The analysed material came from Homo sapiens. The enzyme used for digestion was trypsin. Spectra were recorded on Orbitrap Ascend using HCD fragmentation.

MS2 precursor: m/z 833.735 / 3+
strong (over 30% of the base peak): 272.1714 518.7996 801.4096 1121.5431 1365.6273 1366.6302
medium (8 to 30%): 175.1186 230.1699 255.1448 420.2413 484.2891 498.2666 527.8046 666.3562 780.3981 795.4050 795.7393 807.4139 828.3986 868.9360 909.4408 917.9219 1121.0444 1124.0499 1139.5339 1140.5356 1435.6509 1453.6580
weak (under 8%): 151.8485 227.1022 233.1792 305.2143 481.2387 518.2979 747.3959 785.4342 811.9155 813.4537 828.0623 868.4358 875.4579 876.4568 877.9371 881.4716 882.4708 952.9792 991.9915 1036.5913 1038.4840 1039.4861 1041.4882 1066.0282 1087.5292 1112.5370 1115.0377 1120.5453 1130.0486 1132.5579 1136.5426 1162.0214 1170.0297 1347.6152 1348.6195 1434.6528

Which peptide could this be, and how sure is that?
(+304.21)-DK(+304.21)DS(+79.97)PETEENPAPEPR (confidence 99%)

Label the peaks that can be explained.
ion	m/z
y1	175.12
y2	272.17
y4	498.27
y6	666.36
y7	780.40
y8	909.44
y9	1038.48
y10	1139.53
y12	1365.63
b1	420.24
b3^2	484.29
y2-NH3	255.14
y4-NH3	481.24
y12-H2O	1347.62
y13-H3PO4	1434.65
b4-H3PO4	1036.59
b4-H3PO4^2	518.80
b10-H3PO4^2	868.44
b13-NH3^2	1041.49
precursor-NH3^3	828.06
internal PE	227.10
tag ion	305.21
precursor-NH3^3 iso1	828.40
y9 iso1	1039.49
y10 iso1	1140.54
y12-H2O iso1	1348.62

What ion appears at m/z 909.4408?
The peak at m/z 909.4408 is y8: the last 8 residues (ENPAPEPR), charge 1+.